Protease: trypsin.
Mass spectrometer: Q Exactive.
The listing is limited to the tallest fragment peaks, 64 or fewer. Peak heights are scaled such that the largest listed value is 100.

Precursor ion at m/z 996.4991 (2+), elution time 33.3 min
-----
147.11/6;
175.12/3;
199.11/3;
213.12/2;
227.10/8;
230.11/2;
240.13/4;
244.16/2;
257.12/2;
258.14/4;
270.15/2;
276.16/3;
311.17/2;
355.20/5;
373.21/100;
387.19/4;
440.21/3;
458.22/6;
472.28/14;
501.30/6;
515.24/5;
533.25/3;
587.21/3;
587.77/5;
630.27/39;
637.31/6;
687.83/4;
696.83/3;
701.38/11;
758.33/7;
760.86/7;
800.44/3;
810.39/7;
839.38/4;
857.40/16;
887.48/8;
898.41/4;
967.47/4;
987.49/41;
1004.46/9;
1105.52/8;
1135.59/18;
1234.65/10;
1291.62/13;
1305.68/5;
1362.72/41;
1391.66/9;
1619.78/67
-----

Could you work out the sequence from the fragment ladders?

The neutral mass of the precursor (m/z 996.4991, 2+) is 1990.984 Da.

y series read C-terminus first; origin at water plus a proton (19.018):
y1 147.11: +128.09 = K
y2 276.16: +129.05 = E
y3 373.21: +97.05 = P
y4 472.28: +99.07 = V
y6 701.38: +229.10 = a gap (could be Q + T, in either order)
y7 800.44: +99.06 = V
y8 887.48: +87.04 = S
y10 1135.59: +248.11 = a gap (could be F + T, in either order)
y11 1234.65: +99.06 = V
y? 1362.72: +128.07 = a gap (could be Q, or A + G, in either order)
MH+ - last y ion: 629.27 = residues not identified by this step

b series (read from the N-terminus; start 1.007, a proton):
b2 258.14: +257.13 = a gap (could be A + W, or E + K, or R + T, in either order)
b3 387.19: +129.05 = E
b4 458.22: +71.03 = A
b5 515.24: +57.02 = G
b6 630.27: +115.03 = maybe D
b? 758.33: +128.06 = a gap (could be Q, or A + G, in either order)
b? 857.40: +99.07 = V
b? 1004.46: +147.06 = F
b? 1105.52: +101.06 = T
b? 1291.62: +186.10 = a gap (could be S + V, in either order)
b? 1619.78: +328.16 = residues not identified by this step
From the final b ion to the whole peptide (MH+ minus water): 354.20 = residues not identified by this step

The steps fix {257.13}EAG{115.03}{128.06}VFTSV{229.10}VPEK, where a mass stands for residues that they leave open.

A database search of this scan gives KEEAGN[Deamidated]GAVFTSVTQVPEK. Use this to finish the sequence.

257.13: KE, 257.138 by calculation
115.03: N[Deamidated], 115.027 by calculation
128.06: GA, 128.059 by calculation
229.10: TQ, 229.106 by calculation
The whole peptide comes to 1990.985 Da, against 1990.984 measured.

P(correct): 0.99
Marked peaks: 373.21 [y3] | 1619.78 [b16] | 987.49 [p-H2O++] | 1362.72 [y13] | 630.27 [b6] | 1135.59 [y10] | 857.40 [b9] | 472.28 [y4] | 1291.62 [b13] | 701.38 [y6] | 1234.65 [y11] | 1004.46 [b10] | 887.48 [y8] | 227.10 [internal PE] | 1105.52 [b11] | 758.33 [b8] | 760.86 [b15++] | 810.39 [b16++] | 147.11 [y1] | 458.22 [b4] | 637.31 [b13-H2O++] | 515.24 [b5] | 587.77 [b12-H2O++] | 355.20 [y3-H2O] | 687.83 [b14-H2O++] | 240.13 [b2-H2O] | 839.38 [b9-H2O] | 258.14 [b2] | 387.19 [b3] | 800.44 [y7] | 276.16 [y2] | 696.83 [b14++] | 199.11 [internal PE-CO] | 440.21 [b4-H2O] | 230.11 [internal TQ]